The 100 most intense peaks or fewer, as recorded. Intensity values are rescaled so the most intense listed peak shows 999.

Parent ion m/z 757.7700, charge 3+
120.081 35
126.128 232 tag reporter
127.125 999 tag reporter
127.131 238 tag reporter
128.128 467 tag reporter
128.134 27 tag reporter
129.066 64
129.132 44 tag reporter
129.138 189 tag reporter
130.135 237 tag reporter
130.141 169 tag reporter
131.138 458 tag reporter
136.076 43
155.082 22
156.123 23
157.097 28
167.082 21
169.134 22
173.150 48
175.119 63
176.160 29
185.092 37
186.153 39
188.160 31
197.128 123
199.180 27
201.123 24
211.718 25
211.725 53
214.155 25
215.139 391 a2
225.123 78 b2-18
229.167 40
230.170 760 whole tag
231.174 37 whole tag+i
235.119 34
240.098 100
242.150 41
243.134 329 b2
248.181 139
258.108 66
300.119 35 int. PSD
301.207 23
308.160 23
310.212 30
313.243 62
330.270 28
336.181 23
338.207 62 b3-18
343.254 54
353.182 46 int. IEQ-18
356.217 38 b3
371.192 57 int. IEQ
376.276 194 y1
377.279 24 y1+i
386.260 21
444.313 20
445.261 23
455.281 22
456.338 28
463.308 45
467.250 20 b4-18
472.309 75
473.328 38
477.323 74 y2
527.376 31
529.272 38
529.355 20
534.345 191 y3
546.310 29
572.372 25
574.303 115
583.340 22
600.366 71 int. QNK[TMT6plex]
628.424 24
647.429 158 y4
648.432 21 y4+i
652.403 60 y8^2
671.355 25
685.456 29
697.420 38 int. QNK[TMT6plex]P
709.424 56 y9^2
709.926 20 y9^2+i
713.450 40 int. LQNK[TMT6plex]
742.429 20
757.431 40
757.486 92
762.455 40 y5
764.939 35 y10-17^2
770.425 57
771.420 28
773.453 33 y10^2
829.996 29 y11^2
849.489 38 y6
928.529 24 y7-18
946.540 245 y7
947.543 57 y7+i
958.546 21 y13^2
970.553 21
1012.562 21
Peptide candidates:
1) ELIEQLQNK[TMT6plex]PSDLGTK[TMT6plex]	99%
Mods: a TMT 6/10/11-plex tag on K9 and a TMT 6/10/11-plex tag on K16
Chemical formula: C94[13C]8H173N23[15N]2O32
Theoretical neutral mass: 2270.2888 Da
Explained intensity: 73%
Cleavages seen: 13 of 15
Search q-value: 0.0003
From protein: Stress-induced-phosphoprotein 1 (Stip1, Q60864)
Species: Mus musculus

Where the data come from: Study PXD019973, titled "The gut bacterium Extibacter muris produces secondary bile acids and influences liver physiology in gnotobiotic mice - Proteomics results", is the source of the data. This sample is of Mus musculus origin. Sample conditions: material: liver. Proteolytic enzyme: trypsin. The mass spectrometer used for acquisition was Q Exactive HF.